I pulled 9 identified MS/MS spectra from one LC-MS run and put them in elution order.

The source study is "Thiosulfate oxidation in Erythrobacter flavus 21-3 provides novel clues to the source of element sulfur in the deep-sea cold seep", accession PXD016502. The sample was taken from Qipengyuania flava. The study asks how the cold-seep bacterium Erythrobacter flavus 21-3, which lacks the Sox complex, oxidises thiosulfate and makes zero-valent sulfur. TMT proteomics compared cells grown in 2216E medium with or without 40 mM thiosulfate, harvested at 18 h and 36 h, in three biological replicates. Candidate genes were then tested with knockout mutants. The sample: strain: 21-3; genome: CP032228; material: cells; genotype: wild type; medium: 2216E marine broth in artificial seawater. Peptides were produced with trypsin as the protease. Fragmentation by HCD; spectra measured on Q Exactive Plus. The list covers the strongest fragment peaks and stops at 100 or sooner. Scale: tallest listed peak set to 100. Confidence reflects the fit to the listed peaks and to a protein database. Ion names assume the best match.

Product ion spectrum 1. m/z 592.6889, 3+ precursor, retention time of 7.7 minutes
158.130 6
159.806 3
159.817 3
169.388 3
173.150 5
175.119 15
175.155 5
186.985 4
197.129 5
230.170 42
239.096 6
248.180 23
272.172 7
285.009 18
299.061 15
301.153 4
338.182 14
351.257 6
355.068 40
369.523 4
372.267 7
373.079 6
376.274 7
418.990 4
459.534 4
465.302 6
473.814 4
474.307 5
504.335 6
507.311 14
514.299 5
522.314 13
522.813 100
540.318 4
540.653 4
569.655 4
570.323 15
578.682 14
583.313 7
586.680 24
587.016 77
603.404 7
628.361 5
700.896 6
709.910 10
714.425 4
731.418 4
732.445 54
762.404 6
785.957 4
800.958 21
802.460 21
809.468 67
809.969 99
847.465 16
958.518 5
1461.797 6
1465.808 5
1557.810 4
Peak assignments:
y1 +K[TMT6plex]: 376.274
y2 +Q: 504.335
y3 +V: 603.404
y4 +E: 732.445
y5 +D: 847.465
b2^2 +[TMT6plex]-K[TMT6plex]R: 372.267
b4^2 +GE: 465.302
b5^2 +D: 522.813
b8^2 +EVQ: 700.896
y4-18: 714.425
b5-17^2: 514.299
b7-17^2: 628.361
parent-18^3: 586.680
parent-17^3: 587.016
whole tag: 230.170
Leading candidate: [TMT6plex]-K[TMT6plex]RGEDEVQK[TMT6plex]
Probability: 99%
Next best: none found
From protein: Ribosome-recycling factor (frr, A0A5P6NDQ2); Order not shown by the fragments: K1-R2, G3-E4

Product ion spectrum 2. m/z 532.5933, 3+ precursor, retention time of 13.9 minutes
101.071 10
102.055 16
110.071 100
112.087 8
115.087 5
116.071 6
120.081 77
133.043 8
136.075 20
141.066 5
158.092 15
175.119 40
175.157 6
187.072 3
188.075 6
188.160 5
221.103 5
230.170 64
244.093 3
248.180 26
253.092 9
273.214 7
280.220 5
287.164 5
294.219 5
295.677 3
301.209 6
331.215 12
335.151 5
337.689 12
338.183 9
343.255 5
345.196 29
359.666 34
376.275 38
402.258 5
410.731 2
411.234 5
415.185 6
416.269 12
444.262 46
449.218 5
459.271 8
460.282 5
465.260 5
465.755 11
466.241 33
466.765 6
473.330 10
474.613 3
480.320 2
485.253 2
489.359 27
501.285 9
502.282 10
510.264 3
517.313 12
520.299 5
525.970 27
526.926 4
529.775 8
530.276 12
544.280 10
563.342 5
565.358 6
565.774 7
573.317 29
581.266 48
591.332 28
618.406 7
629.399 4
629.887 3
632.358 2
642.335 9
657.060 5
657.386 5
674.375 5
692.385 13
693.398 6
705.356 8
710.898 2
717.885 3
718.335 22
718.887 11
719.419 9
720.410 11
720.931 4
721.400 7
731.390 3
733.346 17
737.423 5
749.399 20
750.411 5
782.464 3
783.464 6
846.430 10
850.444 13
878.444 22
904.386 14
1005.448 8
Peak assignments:
y1 +R: 175.119
y2 +Y: 338.183
y3 +Q: 466.241
y4 +D: 581.266
y5 +H: 718.335
y5^2: 359.666
y7 +GE: 904.386
y8 +T: 1005.448
b1 +[TMT6plex]-D: 345.196
b2 +V: 444.262
b3 +F: 591.332
b4 +T: 692.385
b5 +G: 749.399
b6 +E: 878.444
b8^2 +HD: 565.774
y1-17: 158.092
y3-17: 449.218
y6-18^2: 415.185
b3-18: 573.317
b4-18: 674.375
b5-18: 731.390
a2: 416.269
a3: 563.342
a6: 850.444
parent-17^3: 526.926
internal GE: 187.072
internal DQ: 244.093
internal HD: 253.092
Q immonium: 101.071
E immonium: 102.055
H immonium: 110.071
R-17 immonium: 112.087
F immonium: 120.081
Y immonium: 136.075
whole tag: 230.170
Leading candidate: [TMT6plex]-DVFTGEHDQYR
Probability: 99%
Next best: none found
From protein: TonB-dependent receptor (D0Y83_08845, A0A222EW14); Order not shown by the fragments: none

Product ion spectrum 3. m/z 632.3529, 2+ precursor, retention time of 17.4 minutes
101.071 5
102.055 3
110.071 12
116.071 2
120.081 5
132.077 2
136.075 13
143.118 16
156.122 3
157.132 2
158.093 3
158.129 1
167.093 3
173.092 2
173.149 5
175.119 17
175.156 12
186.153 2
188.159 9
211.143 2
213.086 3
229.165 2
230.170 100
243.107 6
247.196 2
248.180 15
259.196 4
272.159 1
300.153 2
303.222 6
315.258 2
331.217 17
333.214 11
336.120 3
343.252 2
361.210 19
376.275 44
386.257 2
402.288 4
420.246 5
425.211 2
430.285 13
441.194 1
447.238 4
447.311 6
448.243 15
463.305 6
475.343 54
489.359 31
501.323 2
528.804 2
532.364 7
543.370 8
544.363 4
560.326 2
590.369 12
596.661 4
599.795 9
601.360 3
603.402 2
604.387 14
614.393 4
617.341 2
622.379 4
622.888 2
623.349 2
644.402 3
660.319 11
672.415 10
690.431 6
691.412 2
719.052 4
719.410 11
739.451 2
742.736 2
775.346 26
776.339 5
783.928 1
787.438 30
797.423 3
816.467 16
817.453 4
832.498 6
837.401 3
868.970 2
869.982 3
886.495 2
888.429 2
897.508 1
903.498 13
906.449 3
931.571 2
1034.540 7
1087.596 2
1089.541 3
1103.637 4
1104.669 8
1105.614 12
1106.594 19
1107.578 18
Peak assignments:
y1 +K[TMT6plex]: 376.275
y2 +L: 489.359
y3 +D: 604.387
y4 +D: 719.410
y5 +P: 816.467
y6 +S: 903.498
b1 +[TMT6plex]-M: 361.210
b2 +S: 448.243
b4 +PD: 660.319
b5 +D: 775.346
b6 +L: 888.429
a1: 333.214
a2: 420.246
parent-18^2: 623.349
internal PDDL: 441.194
whole tag: 230.170
Leading candidate: [TMT6plex]-MSPDDLK[TMT6plex]
Probability: 99%
Next best: none found
From protein: Adenine phosphoribosyltransferase (apt, A0A3T1CEM5); Order not shown by the fragments: none

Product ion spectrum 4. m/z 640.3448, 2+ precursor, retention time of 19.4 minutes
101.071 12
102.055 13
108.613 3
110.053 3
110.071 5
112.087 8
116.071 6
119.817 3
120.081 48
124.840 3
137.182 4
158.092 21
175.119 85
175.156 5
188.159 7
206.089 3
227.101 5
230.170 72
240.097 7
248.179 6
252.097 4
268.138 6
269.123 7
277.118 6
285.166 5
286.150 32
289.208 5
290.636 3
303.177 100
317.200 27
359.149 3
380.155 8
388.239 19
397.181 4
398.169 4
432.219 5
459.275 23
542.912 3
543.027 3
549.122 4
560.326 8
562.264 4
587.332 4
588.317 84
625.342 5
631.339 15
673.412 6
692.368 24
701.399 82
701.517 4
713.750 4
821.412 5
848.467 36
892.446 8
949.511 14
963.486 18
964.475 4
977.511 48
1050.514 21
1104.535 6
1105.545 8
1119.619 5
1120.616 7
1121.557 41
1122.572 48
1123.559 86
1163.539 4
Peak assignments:
y1 +R: 175.119
y2 +Q: 303.177
y3 +E: 432.219
y5 +LF: 692.368
y6 +E: 821.412
y7 +A: 892.446
y8 +A: 963.486
b1 +[TMT6plex]-S: 317.200
b2 +A: 388.239
b3 +A: 459.275
b4 +E: 588.317
b5 +L: 701.399
b6 +F: 848.467
b7 +E: 977.511
y1-17: 158.092
y2-18: 285.166
y2-17: 286.150
y4-17: 562.264
a1: 289.208
a4: 560.326
a7: 949.511
parent-18^2: 631.339
internal FE: 277.118
Q immonium: 101.071
E immonium: 102.055
R-17 immonium: 112.087
F immonium: 120.081
whole tag: 230.170
Leading candidate: [TMT6plex]-SAAELFEQR
Probability: 99%
Next best: none found
From protein: ABC transporter substrate-binding protein (D0Y83_01375, A0A5P6N7T5); Order not shown by the fragments: none

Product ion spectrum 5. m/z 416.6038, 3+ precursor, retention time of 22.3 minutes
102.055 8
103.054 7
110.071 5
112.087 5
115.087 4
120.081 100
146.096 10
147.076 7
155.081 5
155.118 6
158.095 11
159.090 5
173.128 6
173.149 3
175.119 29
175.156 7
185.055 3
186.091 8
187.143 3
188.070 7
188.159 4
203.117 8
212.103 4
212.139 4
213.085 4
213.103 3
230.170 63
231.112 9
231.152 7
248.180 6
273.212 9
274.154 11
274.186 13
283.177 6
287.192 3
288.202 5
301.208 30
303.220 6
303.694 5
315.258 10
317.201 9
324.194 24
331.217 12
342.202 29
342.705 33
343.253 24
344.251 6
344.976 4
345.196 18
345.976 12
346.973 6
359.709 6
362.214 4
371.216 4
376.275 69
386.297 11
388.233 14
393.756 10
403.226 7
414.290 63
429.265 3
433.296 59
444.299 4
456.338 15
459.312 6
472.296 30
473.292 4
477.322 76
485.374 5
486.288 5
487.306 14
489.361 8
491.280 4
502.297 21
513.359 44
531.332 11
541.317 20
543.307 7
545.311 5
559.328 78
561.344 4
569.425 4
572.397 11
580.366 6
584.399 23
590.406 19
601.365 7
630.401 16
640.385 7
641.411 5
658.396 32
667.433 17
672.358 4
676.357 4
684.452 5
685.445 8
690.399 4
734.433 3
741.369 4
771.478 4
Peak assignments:
y1 +K[TMT6plex]: 376.275
y2 +T: 477.322
y3 +L: 590.406
b1 +[TMT6plex]-I: 343.253
b2 +E: 472.296
b3 +S: 559.328
b4 +V: 658.396
b5 +L: 771.478
y2-18: 459.312
y3-18: 572.397
y3-17^2: 287.192
b3-18: 541.317
b4-18: 640.385
a1: 315.258
a2: 444.299
a3: 531.332
a4: 630.401
E immonium: 102.055
whole tag: 230.170
Leading candidate: [TMT6plex]-IESVLTK[TMT6plex]
Probability: 99%
Next best: none found
Order not shown by the fragments: none

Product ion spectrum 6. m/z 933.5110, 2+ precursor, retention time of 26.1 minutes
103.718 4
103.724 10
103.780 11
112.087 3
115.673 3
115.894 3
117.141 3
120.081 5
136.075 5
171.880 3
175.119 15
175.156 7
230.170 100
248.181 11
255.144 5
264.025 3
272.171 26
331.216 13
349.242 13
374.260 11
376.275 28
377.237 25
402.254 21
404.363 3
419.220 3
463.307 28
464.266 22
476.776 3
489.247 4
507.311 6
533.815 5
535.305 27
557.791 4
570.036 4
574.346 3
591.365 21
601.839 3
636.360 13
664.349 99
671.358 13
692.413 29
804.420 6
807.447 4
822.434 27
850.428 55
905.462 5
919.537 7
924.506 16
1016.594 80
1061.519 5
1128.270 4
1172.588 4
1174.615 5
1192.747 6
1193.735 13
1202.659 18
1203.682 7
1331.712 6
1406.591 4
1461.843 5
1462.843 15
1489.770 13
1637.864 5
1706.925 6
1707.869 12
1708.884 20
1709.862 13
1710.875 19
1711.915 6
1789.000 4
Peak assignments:
y1 +K[TMT6plex]: 376.275
y2 +S: 463.307
y3 +Q: 591.365
y4 +T: 692.413
y6 +NI: 919.537
y7 +P: 1016.594
y8 +W: 1202.659
y8^2: 601.839
y9 +E: 1331.712
y11 +SA: 1489.770
b1 +[TMT6plex]-F: 377.237
b2 +S: 464.266
b3 +A: 535.305
b4 +E: 664.349
b5 +W: 850.428
b7 +PN: 1061.519
b8 +I: 1174.615
a1: 349.242
a3: 507.311
a5: 822.434
parent-18^2: 924.506
F immonium: 120.081
whole tag: 230.170
Leading candidate: [TMT6plex]-FSAEWPNITQSK[TMT6plex]
Probability: 99%
Next best: none found
From protein: Ferredoxin (D0Y83_02865, A0A222ERF9); Order not shown by the fragments: none

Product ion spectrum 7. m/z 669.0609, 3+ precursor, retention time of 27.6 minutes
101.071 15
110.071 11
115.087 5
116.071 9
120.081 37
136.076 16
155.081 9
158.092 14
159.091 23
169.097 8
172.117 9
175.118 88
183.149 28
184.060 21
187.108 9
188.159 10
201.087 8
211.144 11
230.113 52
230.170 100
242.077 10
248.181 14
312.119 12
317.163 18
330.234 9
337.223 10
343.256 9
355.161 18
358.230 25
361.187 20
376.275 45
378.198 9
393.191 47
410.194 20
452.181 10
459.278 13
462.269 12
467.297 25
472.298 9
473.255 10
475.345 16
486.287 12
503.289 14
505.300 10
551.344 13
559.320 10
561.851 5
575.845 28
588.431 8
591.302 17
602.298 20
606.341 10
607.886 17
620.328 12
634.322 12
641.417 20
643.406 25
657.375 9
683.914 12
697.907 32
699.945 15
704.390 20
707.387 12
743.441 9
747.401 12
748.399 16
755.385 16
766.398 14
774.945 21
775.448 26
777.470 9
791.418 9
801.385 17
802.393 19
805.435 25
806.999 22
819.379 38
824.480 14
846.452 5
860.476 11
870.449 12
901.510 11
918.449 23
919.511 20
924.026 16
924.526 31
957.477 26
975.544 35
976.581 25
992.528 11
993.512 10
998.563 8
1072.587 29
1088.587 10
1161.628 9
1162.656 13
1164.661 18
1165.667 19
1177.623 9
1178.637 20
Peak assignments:
y1 +R: 175.118
y3 +SM: 393.191
y7: 791.418
y9 +AL: 975.544
y10 +P: 1072.587
y13^2 +FAK[TMT6plex]: 824.480
b1 +[TMT6plex]-Q: 358.230
b2 +F: 505.300
b4^2 +AK[TMT6plex]: 467.297
b6^2 +PA: 551.344
b7^2 +L: 607.886
b8^2 +A: 643.406
b9^2 +L: 699.945
b11^2 +VD: 806.999
y1-17: 158.092
a1: 330.234
Q immonium: 101.071
F immonium: 120.081
whole tag: 230.170
Leading candidate: [TMT6plex]-QFAK[TMT6plex]PALALVDSMR
Probability: 99%
Next best: none found
Order not shown by the fragments: A3-K4, V10-D11, S12-M13

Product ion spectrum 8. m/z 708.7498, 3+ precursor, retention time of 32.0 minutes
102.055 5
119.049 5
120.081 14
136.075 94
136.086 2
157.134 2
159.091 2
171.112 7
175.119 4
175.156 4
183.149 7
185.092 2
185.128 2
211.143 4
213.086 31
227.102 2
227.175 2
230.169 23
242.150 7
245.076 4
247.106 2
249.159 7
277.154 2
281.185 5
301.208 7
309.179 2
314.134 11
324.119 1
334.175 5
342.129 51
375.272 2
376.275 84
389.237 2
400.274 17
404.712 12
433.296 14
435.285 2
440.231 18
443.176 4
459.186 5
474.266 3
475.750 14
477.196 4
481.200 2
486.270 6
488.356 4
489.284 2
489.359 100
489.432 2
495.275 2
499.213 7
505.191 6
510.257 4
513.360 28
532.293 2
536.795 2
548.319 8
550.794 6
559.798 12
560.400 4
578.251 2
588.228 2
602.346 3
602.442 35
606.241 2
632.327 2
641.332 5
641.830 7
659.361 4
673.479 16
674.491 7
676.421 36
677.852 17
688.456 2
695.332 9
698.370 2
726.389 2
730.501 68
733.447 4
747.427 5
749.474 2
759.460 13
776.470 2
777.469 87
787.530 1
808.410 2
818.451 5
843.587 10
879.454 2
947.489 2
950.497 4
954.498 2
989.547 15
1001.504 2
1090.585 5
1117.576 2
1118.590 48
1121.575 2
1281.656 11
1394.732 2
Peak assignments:
y1 +K[TMT6plex]: 376.275
y2 +L: 489.359
y3 +I: 602.442
y4 +A: 673.479
y5 +G: 730.501
y6 +L: 843.587
b1 +[TMT6plex]-A: 301.208
b2 +V: 400.274
b3 +I: 513.360
b4 +Y: 676.421
b5 +T: 777.469
b7 +PD: 989.547
b8 +E: 1118.590
b9 +Y: 1281.656
b10 +L: 1394.732
b5-18: 759.460
a5: 749.474
internal AI-28: 157.134
internal LG: 171.112
internal PD-28: 185.092
internal AI: 185.128
internal PD: 213.086
internal IL: 227.175
internal LGA: 242.150
internal DE: 245.076
internal IY-28: 249.159
internal IY: 277.154
internal TPD: 314.134
internal PDE-18: 324.119
internal YLG: 334.175
internal PDE: 342.129
internal TPDE: 443.176
internal YTPD: 477.196
internal PDEY: 505.191
E immonium: 102.055
Y immonium: 136.075
whole tag: 230.169
Leading candidate: [TMT6plex]-AVIYTPDEYLGAILK[TMT6plex]
Probability: 99%
Next best: none found
From protein: Elongation factor 4 (lepA, A0A5P6NFF4); Order not shown by the fragments: P6-D7

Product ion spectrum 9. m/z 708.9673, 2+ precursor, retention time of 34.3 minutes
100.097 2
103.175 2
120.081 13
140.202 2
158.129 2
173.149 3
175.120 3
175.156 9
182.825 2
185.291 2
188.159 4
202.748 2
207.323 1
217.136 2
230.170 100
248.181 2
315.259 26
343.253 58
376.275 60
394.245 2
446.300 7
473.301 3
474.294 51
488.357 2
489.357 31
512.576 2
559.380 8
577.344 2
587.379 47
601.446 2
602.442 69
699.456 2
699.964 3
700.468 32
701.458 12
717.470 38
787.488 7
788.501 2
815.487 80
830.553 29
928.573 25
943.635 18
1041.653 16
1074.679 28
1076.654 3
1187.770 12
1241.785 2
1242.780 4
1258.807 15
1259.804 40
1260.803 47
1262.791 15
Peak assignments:
y1 +K[TMT6plex]: 376.275
y2 +L: 489.357
y3 +L: 602.442
y4 +D: 717.470
y5 +L: 830.553
y6 +L: 943.635
y7 +M: 1074.679
b1 +[TMT6plex]-L: 343.253
b2 +M: 474.294
b3 +L: 587.379
b4 +L: 700.468
b5 +D: 815.487
b6 +L: 928.573
b7 +L: 1041.653
y4-18: 699.456
a1: 315.259
a2: 446.300
a3: 559.380
a5: 787.488
parent-18^2: 699.964
whole tag: 230.170
Leading candidate: [TMT6plex]-LMLLDLLK[TMT6plex]
Probability: 99%
Next best: none found
Order not shown by the fragments: none